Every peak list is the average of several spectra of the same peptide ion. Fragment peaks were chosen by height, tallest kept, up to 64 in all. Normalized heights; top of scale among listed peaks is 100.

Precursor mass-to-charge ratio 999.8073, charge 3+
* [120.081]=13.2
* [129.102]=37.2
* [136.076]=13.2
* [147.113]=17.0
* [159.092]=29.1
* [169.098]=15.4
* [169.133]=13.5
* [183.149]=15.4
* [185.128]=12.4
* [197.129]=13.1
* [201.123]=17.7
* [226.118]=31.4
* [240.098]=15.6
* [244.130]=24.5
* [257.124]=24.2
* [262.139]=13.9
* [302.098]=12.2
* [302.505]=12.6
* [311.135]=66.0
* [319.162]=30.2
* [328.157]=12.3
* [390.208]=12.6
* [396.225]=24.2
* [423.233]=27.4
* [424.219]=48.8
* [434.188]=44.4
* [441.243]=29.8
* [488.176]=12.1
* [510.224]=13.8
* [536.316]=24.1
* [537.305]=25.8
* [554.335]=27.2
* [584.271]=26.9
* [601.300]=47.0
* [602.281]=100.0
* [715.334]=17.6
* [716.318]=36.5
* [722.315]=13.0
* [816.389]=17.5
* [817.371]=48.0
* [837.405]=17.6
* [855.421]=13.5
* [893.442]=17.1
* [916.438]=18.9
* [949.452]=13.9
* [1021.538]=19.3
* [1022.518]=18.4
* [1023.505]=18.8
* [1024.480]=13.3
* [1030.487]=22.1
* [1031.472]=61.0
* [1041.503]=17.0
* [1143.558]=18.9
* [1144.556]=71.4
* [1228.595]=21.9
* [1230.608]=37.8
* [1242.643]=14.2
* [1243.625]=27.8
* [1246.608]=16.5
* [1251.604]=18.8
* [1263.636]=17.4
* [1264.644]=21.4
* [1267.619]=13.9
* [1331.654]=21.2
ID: QQALIN[Deamidated]GEWLDANNGEVIDVTNPAN[Deamidated]GDK
Probability: 0.95
Calculated mass: 2996.3999 Da
Identified fragments:
* [120.081]=13.2 unassigned
* [129.102]=37.2 y1-H2O+
* [136.076]=13.2 unassigned
* [147.113]=17.0 y1+
* [159.092]=29.1 imm W
* [169.098]=15.4 int PA
* [169.133]=13.5 unassigned
* [183.149]=15.4 unassigned
* [185.128]=12.4 int AL
* [197.129]=13.1 unassigned
* [201.123]=17.7 int VT
* [226.118]=31.4 unassigned
* [240.098]=15.6 b2-NH3+
* [244.130]=24.5 y2-H2O+
* [257.124]=24.2 b2+
* [262.139]=13.9 y2+
* [302.098]=12.2 int N[Deamidated]GE
* [302.505]=12.6 unassigned
* [311.135]=66.0 b3-NH3+
* [319.162]=30.2 y3+
* [328.157]=12.3 b3+
* [390.208]=12.6 unassigned
* [396.225]=24.2 unassigned
* [423.233]=27.4 b4-H2O+
* [424.219]=48.8 b4-NH3+
* [434.188]=44.4 y4+
* [441.243]=29.8 b4+
* [488.176]=12.1 int N[Deamidated]GEW
* [510.224]=13.8 unassigned
* [536.316]=24.1 b5-H2O+
* [537.305]=25.8 b5-NH3+
* [554.335]=27.2 b5+
* [584.271]=26.9 y6-H2O+
* [601.300]=47.0 unassigned
* [602.281]=100.0 y6+
* [715.334]=17.6 y14++
* [716.318]=36.5 y7+
* [722.315]=13.0 unassigned
* [816.389]=17.5 unassigned
* [817.371]=48.0 y8+
* [837.405]=17.6 b8-H2O+
* [855.421]=13.5 b8+
* [893.442]=17.1 unassigned
* [916.438]=18.9 y9+
* [949.452]=13.9 unassigned
* [1021.538]=19.3 unassigned
* [1022.518]=18.4 unassigned
* [1023.505]=18.8 b9-H2O+
* [1024.480]=13.3 b9-NH3+
* [1030.487]=22.1 unassigned
* [1031.472]=61.0 y10+
* [1041.503]=17.0 b9+
* [1143.558]=18.9 unassigned
* [1144.556]=71.4 y11+
* [1228.595]=21.9 unassigned
* [1230.608]=37.8 unassigned
* [1242.643]=14.2 unassigned
* [1243.625]=27.8 y12+
* [1246.608]=16.5 unassigned
* [1251.604]=18.8 b11-H2O+
* [1263.636]=17.4 unassigned
* [1264.644]=21.4 unassigned
* [1267.619]=13.9 unassigned
* [1331.654]=21.2 unassigned

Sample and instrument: The sample under study is from Escherichia coli. Method used for fragmentation: HCD.